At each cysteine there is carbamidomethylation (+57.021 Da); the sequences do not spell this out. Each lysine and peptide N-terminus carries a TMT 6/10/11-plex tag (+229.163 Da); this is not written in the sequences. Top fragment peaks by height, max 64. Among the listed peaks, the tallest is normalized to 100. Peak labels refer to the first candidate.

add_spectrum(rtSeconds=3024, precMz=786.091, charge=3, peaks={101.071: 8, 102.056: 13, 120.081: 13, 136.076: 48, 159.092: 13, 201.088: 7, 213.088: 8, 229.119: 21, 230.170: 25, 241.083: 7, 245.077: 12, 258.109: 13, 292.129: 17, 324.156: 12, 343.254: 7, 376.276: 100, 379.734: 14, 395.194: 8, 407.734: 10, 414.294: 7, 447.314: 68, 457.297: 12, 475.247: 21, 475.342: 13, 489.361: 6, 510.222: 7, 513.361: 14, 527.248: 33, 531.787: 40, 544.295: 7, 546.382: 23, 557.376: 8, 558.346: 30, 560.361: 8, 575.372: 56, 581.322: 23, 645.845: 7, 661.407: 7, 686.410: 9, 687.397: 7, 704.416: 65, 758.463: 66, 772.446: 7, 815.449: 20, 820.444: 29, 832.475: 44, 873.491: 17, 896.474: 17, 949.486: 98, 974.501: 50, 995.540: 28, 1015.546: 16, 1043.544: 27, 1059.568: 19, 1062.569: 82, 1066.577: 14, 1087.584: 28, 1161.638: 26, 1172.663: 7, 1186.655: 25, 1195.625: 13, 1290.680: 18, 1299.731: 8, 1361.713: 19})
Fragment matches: 376.276 y1 | 949.486 b6 | 1062.569 b7 | 447.314 y2 | 704.416 y4 | 575.372 y3 | 136.076 Y immonium | 832.475 y5 | 558.346 b3 | 820.444 b5 | 995.540 y6 | 1161.638 b8 | 230.170 cleaved tag | 229.119 internal-VE | 815.449 y5-NH3 | 1361.713 b10 | 1290.680 b9 | 292.129 internal-YQ | 1066.577 y7 | 1195.625 y8 | 258.109 internal-QE | 102.056 E immonium | 120.081 F immonium | 245.077 internal-DE | 457.297 b2 | 407.734 y5-H2O²⁺ | 686.410 y4-H2O | 101.071 Q immonium | 201.088 internal-EA
Candidate: NITFDELVEAYQEQAK, probability 98%
Mods: only the fixed ones
Calculated mass: 2355.2364 Da
Explained intensity: 61%
Cleavages seen: 13 of 15
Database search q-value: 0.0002
Protein: Methionine synthase (Mtr, Q9Z2Q4)
Protein's organism: Rattus norvegicus
Precursor neutral mass: 2355.251 Da
Stretches of unproven order: N1-I2, F4-D5
Probably mixed in: IAVGSDSDLVIWDPDAVK (3+), giving 414.294 b2 | 475.342 y2 | 513.361 b3 | 546.382 y3 | 661.407 y4 | 758.463 y5 | 772.446 b6 | 873.491 y6 | 974.501 b8 | 1059.568 y7 | 1087.584 b9 | 1186.655 b10 | 1299.731 b11

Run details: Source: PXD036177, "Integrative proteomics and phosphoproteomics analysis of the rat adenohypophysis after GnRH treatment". Sampled organism(s): Rattus norvegicus. Experimental condition: material: adenohypophysis; multiplexed conditions: negative control and GnRH (gonadorelin) treated. Enzyme used for proteolysis: trypsin. Setup: Q Exactive HF, HCD.